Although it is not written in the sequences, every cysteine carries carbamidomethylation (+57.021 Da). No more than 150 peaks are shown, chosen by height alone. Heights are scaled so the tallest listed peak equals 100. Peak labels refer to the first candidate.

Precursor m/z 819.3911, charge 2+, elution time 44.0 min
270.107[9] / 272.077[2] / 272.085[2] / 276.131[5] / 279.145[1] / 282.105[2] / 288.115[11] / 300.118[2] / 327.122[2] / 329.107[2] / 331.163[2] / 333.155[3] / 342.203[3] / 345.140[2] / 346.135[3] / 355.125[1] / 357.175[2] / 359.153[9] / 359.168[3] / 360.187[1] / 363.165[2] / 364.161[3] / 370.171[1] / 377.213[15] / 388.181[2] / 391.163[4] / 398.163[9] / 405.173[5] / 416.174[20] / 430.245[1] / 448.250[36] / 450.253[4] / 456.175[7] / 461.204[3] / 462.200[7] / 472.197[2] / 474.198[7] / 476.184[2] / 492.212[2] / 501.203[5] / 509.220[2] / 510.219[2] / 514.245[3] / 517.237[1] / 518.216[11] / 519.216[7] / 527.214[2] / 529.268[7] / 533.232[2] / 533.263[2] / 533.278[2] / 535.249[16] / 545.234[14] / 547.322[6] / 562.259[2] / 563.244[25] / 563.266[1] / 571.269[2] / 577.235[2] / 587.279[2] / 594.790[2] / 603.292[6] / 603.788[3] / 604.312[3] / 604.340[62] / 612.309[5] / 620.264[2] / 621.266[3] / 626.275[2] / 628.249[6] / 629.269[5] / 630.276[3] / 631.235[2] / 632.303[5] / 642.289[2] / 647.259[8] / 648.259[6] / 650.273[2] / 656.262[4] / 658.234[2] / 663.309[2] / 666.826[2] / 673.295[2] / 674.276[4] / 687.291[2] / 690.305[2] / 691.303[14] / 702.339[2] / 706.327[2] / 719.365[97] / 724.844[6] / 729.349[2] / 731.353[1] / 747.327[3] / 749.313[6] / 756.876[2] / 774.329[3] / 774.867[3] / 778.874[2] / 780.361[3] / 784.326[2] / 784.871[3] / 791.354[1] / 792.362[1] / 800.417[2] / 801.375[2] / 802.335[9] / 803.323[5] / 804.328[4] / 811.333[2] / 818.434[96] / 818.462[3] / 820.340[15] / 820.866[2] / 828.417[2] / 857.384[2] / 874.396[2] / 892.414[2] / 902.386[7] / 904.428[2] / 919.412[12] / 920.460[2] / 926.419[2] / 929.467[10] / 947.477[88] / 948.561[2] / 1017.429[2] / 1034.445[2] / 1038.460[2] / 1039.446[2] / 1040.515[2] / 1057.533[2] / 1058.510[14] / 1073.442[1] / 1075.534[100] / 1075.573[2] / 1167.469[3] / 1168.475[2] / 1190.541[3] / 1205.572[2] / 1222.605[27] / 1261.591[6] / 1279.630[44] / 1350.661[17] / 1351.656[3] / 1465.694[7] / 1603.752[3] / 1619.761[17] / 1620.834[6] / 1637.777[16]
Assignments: 377.21 y3 +TTR, 448.25 y4 +A, 547.32 y5 +V, 604.34 y6 +G, 719.37 y7 +D, 947.48 y9 +EV, 1075.53 y10 +Q, 1222.61 y11 +F, 1279.63 y12 +G, 1350.66 y13 +A, 1465.69 y14 +D, 288.12 b3 +ATD, 359.15 b4 +A, 416.17 b5 +G, 563.24 b6 +F, 691.30 b7 +Q, 919.41 b9 +EV, 1034.45 b10 +D, 1190.54 b12 +GV, 360.19 y3-NH3, 430.25 y4-H2O, 702.34 y7-NH3, 800.42 y8-H2O, 929.47 y9-H2O, 1057.53 y10-H2O, 1058.51 y10-NH3, 529.27 y10-H2O^2, 1205.57 y11-NH3, 603.29 y11-NH3^2, 666.83 y13-H2O^2, 724.84 y14-NH3^2, 774.87 y15-H2O^2, 270.11 b3-H2O, 398.16 b5-H2O, 545.23 b6-H2O, 673.30 b7-H2O, 674.28 b7-NH3, 802.34 b8-H2O, 803.32 b8-NH3, 902.39 b9-NH3, 1073.44 b11-H2O, 331.16 a4, 388.18 a5, 535.25 a6, 663.31 a7, 1637.78 prec, 276.13 internal FQ, 333.16 internal GFQ, 345.14 internal TDAG, 357.18 internal QEV, 391.16 internal DAGF, 405.17 internal FQE, 462.20 internal GFQE, 804.33 b8-NH3 iso1, 1351.66 y13 iso1
Matches: {"ATDAGFQEVDGVATTR": "99%"}
Mods: none
Calculated monoisotopic mass: 1636.7693 Da
Share of listed intensity explained: 67%
Stretches of unproven order: A1-T2, E8-V9, T14-R16

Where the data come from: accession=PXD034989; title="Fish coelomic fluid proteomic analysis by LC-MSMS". Digestion was done with trypsin. Run on timsTOF Pro.